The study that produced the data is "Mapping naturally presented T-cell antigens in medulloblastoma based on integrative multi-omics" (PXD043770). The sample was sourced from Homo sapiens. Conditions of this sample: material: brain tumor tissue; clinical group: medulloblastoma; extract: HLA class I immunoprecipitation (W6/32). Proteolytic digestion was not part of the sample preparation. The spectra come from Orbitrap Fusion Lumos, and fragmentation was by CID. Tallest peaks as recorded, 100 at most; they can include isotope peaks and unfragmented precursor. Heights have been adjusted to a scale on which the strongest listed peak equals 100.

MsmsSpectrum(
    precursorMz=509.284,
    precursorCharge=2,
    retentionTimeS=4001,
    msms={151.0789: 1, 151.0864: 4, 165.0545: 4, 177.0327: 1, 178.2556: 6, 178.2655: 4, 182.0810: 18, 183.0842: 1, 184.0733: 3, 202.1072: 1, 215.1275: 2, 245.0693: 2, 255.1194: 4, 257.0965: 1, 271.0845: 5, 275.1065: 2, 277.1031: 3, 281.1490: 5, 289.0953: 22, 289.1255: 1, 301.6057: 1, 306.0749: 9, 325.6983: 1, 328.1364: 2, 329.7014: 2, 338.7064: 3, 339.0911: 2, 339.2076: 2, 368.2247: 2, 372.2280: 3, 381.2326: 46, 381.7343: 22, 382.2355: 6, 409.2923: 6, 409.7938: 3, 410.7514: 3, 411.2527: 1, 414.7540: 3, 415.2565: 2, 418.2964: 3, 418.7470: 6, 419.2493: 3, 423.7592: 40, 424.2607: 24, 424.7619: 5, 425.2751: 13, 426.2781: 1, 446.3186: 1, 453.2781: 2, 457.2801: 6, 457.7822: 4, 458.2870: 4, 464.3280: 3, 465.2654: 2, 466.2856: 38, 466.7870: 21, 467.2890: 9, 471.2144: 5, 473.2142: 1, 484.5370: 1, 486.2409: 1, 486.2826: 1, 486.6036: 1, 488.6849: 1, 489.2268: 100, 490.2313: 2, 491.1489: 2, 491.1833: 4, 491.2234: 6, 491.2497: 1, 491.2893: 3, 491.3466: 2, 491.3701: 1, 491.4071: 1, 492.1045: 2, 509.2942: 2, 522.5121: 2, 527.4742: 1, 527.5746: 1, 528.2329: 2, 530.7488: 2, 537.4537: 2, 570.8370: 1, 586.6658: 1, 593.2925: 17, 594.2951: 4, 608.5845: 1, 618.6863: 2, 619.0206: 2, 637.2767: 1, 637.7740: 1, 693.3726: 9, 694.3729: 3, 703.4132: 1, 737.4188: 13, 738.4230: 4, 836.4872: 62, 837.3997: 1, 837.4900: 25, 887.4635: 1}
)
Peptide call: LPTLPSQVY [0.90]
Modifications: none
Monoisotopic mass: 1016.5542 Da
Share of listed intensity explained: 24%
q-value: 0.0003
Species: Homo sapiens
Measured neutral mass: 1016.553 Da
Residues the ladder does not order: L1-L4, P5-Q7
Identified fragments:
m/z 836.4872: b8
m/z 837.4900: b8 isotope
m/z 182.0810: y1
m/z 593.2925: y5
m/z 425.2751: b4
m/z 737.4188: b7
m/z 281.1490: y2
m/z 738.4230: b7 isotope
m/z 594.2951: y5 isotope
m/z 183.0842: y1 isotope
m/z 426.2781: b4 isotope